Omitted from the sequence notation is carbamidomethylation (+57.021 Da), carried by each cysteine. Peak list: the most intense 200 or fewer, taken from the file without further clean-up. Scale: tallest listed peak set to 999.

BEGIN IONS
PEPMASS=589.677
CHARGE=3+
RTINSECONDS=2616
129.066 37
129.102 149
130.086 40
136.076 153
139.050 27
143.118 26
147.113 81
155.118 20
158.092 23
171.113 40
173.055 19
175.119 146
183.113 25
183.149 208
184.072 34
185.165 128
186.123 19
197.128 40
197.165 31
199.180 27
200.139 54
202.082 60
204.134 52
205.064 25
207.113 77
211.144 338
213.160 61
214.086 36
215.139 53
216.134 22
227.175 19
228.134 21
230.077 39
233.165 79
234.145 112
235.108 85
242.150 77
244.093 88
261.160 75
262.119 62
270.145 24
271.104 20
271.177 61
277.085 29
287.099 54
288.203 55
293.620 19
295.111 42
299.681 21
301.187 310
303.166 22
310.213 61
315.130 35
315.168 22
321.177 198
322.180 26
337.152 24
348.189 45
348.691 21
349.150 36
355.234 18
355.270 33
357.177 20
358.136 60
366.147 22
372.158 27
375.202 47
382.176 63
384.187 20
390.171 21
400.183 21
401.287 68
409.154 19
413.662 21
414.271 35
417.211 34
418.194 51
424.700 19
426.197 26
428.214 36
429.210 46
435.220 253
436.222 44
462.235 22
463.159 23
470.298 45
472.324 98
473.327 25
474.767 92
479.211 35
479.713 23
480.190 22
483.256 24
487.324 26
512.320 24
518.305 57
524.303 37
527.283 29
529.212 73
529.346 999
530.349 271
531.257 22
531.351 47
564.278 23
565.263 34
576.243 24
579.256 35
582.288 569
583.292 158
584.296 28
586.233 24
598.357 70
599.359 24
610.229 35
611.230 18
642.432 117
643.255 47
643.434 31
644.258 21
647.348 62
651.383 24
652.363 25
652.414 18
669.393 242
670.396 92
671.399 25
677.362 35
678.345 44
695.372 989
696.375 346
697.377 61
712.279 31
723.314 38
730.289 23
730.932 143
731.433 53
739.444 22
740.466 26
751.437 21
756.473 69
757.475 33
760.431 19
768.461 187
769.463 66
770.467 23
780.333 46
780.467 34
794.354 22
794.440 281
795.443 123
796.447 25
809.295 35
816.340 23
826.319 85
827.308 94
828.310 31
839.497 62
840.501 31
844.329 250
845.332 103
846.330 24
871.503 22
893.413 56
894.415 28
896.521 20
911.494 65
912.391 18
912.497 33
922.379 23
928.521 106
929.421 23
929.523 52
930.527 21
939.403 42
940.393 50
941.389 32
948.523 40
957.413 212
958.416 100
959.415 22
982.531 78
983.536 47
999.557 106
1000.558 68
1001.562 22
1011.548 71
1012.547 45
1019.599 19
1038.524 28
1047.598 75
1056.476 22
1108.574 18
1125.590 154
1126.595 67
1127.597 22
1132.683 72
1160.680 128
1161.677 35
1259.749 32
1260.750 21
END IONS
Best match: KLLDQAVAGDNIGALLR, 0.99
Formula: C77H135N23O24
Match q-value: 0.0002
Precursor neutral mass: 1766.009 Da
Residues the ladder does not order: K1-L3
Ions assigned:
- y1-17, 158.09
- y1, 175.12
- int(VAG), 228.13
- int(AVA), 242.15
- int(AGD), 244.09
- y2-17, 271.18
- int(GDN), 287.10
- y2, 288.20
- b5^2, 299.68
- int(DQA), 315.13
- int(IGAL), 355.23
- b3, 355.27
- int(LDQ), 357.18
- int(AGDN), 358.14
- int(GDNI), 400.18
- y3, 401.29
- int(LDQA), 428.21
- b4, 470.30
- y4, 472.32
- y4 iso1, 473.33
- y5-17, 512.32
- y5, 529.35
- y5 iso1, 530.35
- y5 iso2, 531.35
- b5, 598.36
- b5 iso1, 599.36
- y6, 642.43
- y6 iso1, 643.43
- b6-18, 651.38
- b6-17, 652.36
- b6, 669.39
- b6 iso1, 670.40
- b6 iso2, 671.40
- y7-17, 739.44
- a7, 740.47
- b7-17, 751.44
- y7, 756.47
- y7 iso1, 757.48
- b7, 768.46
- b7 iso1, 769.46
- b7 iso2, 770.47
- b8, 839.50
- b8 iso1, 840.50
- y8, 871.50
- b9, 896.52
- y9-17, 911.49
- y9-17 iso1, 912.50
- y9, 928.52
- y9 iso1, 929.52
- y9 iso2, 930.53
- y10-17, 982.53
- y10-17 iso1, 983.54
- y10, 999.56
- y10 iso1, 1000.56
- y10 iso2, 1001.56
- b10, 1011.55
- b10 iso1, 1012.55
- b11, 1125.59
- b11 iso1, 1126.60
- b11 iso2, 1127.60
Further peaks fit a co-eluting peptide: EIM(+15.99)ELVDYLEGGTRK, 3+, precursor 590.30. Ions: y1 147.11, b3 390.17, y5 518.31, y6 647.35, y7 760.43, y9 1038.52

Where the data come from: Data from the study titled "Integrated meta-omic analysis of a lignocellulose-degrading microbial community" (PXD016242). Sample conditions: organism: SEM1b microbial consortium (Ruminiclostridium thermocellum, Coprothermobacter proteolyticus, Methanothermobacter thermautotrophicus and others); material: cells from culture; medium: spruce cellulose medium; time: 23 h. The protease used was trypsin. Which instrument and fragmentation? Q Exactive and HCD.